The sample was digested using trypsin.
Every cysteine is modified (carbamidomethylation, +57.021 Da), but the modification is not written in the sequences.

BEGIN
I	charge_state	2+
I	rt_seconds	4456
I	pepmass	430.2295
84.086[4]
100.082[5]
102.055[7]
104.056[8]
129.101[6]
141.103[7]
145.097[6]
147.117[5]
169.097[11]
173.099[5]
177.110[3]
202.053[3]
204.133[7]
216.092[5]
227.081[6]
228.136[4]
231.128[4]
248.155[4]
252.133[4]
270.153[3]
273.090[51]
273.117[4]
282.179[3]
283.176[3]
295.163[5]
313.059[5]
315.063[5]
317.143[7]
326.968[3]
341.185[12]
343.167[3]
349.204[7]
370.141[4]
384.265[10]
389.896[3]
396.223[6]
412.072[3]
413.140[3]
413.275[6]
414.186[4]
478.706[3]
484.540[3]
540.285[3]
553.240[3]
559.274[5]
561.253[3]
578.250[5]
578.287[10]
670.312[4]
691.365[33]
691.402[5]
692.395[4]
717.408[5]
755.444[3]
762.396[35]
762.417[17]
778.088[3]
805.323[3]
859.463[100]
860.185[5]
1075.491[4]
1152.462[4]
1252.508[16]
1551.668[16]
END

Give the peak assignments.
349.204 -> y3 +TTK | 578.287 -> y5 +ND | 691.365 -> y6 +L | 762.396 -> y7 +A | 169.097 -> b2 +PA | 282.179 -> b3 +L | 396.223 -> b4 +N | 129.101 -> y1-H2O | 561.253 -> y5-NH3 | 141.103 -> a2

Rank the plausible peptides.
- PALNDTTK - high